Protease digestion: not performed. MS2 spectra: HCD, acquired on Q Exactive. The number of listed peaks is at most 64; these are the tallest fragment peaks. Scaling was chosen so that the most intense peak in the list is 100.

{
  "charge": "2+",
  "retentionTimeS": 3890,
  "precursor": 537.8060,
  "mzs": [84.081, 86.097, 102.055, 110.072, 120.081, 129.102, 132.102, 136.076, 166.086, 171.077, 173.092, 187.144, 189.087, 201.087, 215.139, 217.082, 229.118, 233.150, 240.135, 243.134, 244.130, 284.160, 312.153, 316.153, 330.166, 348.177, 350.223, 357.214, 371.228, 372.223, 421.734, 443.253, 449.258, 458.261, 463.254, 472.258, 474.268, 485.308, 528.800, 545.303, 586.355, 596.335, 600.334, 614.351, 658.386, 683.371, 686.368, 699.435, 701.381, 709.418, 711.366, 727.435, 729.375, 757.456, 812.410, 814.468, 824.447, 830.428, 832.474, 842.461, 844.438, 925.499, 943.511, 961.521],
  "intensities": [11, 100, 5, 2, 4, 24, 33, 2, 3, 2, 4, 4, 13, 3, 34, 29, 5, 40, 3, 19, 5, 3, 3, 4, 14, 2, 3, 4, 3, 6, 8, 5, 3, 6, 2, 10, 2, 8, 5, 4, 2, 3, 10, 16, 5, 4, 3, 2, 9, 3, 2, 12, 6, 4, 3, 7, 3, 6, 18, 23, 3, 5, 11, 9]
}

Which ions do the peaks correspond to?
84.081 [Imm-K-NH3]; 86.097 [Imm-L/I]; 102.055 [Imm-E]; 132.102 [y1]; 189.087 [internal DT-CO]; 215.139 [a2]; 217.082 [internal DT]; 229.118 [internal LD]; 233.150 [y2]; 243.134 [b2]; 244.130 [internal SGV]; 330.166 [y3-H2O]; 348.177 [y3]; 357.214 [internal SGVL]; 371.228 [b3]; 372.223 [internal KSGV]; 421.734 [b8++]; 443.253 [y4-H2O]; 458.261 [b4]; 463.254 [b9-H2O++]; 472.258 [b9++]; 528.800 [parent-H2O++]; 586.355 [a6]; 596.335 [b6-H2O]; 614.351 [b6]; 686.368 [y7-H2O]; 709.418 [b7-H2O]; 727.435 [b7]; 814.468 [y8-H2O]; 824.447 [b8-H2O]; 832.474 [y8]; 842.461 [b8]; 925.499 [b9-H2O]; 943.511 [b9]; 961.521 [y9]

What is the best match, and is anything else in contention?
LEKSGVLDTL (confidence 0.99)

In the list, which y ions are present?
y1, y2, y3, y8 and y9.